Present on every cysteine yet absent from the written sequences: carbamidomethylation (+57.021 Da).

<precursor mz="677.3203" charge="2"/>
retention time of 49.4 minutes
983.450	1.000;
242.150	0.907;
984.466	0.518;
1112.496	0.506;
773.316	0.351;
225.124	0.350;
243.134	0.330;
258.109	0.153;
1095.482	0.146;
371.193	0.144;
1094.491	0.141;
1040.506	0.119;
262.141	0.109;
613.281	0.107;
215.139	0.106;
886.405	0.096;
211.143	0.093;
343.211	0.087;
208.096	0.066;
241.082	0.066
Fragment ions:
262.141 y2 +DK
613.281 y5 +STY
773.316 y6 +C
886.405 y7 +I
983.450 y8 +P
1112.496 y9 +E
242.150 b2 +LQ
371.193 b3 +E
1094.491 y9-H2O
1095.482 y9-NH3
225.124 b2-NH3
211.143 int PI
258.109 int QE
ID: LQEPICSTYDK
Conf.: confident, 99%
Runners-up: none in contention
Modifications: only the fixed ones
Chemical formula: C58H92N14O21S
Monoisotopic mass: 1352.6282 Da
Precursor error: -1.6 ppm
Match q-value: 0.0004
Neutral mass: 1352.626 Da
Residues whose order the peaks leave open: L1-Q2, S7-Y9, D10-K11

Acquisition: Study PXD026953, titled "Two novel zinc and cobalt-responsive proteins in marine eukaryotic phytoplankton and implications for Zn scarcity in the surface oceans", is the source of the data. Log-phase biomass pooled from duplicate cultures; SDS/HEPES lysis, DTT/iodoacetamide, magnetic bead (SP3-like) cleanup, overnight trypsin digestion; reverse-phase LC-MS/MS on a Q Exactive, technical triplicate injections, spectral counting. Sample conditions: organism: Thalassiosira pseudonana; strain: CCMP1335; material: whole cells; treatment: cobalt added (no zinc); time: log phase; medium: EDTA-buffered trace metal seawater medium. Cleaved with trypsin. Acquisition was done on Q Exactive.